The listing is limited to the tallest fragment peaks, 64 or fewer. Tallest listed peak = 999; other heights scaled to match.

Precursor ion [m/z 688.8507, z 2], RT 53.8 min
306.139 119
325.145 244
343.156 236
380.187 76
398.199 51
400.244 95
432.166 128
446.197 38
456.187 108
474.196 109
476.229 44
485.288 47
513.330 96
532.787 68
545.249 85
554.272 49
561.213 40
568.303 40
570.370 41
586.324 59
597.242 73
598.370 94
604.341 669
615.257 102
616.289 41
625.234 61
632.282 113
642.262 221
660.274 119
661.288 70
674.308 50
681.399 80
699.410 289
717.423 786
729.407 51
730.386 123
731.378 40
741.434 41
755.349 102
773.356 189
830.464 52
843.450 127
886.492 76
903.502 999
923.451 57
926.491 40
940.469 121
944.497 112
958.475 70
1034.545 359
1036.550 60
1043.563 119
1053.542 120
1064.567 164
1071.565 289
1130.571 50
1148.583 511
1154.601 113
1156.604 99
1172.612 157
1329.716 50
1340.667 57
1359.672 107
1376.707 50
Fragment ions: {"306.139": "y2", "325.145": "b3-H2O", "343.156": "b3", "432.166": "internal NMW", "446.197": "a4", "456.187": "b4-H2O", "474.196": "b4", "485.288": "internal WIKG", "545.249": "internal NMWI", "586.324": "y5-H2O", "604.341": "y5", "632.282": "a5", "642.262": "b5-H2O", "660.274": "b5", "661.288": "b5 iso1", "699.410": "y6-H2O", "717.423": "y6", "755.349": "b6-H2O", "773.356": "b6", "886.492": "y7-NH3", "903.502": "y7", "940.469": "b8-H2O", "958.475": "b8", "1034.545": "y8", "1043.563": "a9", "1053.542": "b9-H2O", "1071.565": "b9", "1130.571": "y9-H2O", "1148.583": "y9", "1154.601": "b10-H2O", "1172.612": "b10", "1376.707": "p"}
Best match: EVNMWIKGLTW (secure)
PTMs: none
Molecular formula: C65H97N15O16S
Calculated mass: 1375.6958 Da
Share of listed intensity explained: 75%
Bonds covered: 8 of 10
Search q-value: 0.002
Source protein: 1-phosphatidylinositol 4,5-bisphosphate phosphodiesterase gamma-1 (PLCG1, P19174)

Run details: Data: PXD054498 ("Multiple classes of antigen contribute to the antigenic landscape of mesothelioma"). Organism: Homo sapiens. Sample conditions: material: pleural effusion cells; clinical group: epithelioid malignant pleural mesothelioma; extract: HLA class I peptides (W6/32 immunoprecipitation). Digestion enzyme: none used. Tandem mass spectra were obtained on Bruker Daltonics timsTOF series.